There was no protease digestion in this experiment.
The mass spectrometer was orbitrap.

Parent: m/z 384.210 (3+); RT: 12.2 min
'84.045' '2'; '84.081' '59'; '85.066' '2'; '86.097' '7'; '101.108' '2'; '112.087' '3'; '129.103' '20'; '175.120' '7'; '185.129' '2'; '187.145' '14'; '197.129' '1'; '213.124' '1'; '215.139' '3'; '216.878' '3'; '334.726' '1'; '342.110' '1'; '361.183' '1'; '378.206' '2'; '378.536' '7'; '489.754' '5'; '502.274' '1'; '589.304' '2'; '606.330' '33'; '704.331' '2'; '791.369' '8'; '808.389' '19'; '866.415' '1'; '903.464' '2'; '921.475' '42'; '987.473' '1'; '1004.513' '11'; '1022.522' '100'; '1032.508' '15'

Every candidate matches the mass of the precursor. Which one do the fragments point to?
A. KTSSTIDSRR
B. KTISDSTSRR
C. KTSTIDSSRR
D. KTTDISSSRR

B: KTISDSTSRR. b and y ions matched to peaks: 3 for A, 6 for B, 3 for C and 3 for D.

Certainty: confident, 99%
Peak labels: 175.120 [y1], 606.330 [y5], 361.183 [y6²⁺], 808.389 [y7], 921.475 [y8], 1022.522 [y9], 502.274 [y4-NH3], 589.304 [y5-NH3], 704.331 [y6-NH3], 791.369 [y7-NH3], 903.464 [y8-H2O], 1004.513 [y9-H2O], 213.124 [b2-NH3], 101.108 [a1], 378.206 [p-H2O³⁺], 378.536 [p-NH3³⁺], 187.145 [TI-CO internal], 197.129 [TI-H2O internal], 215.139 [TI internal], 84.081 [Imm-K-NH3], 86.097 [Imm-L/I], 112.087 [Imm-R-NH3]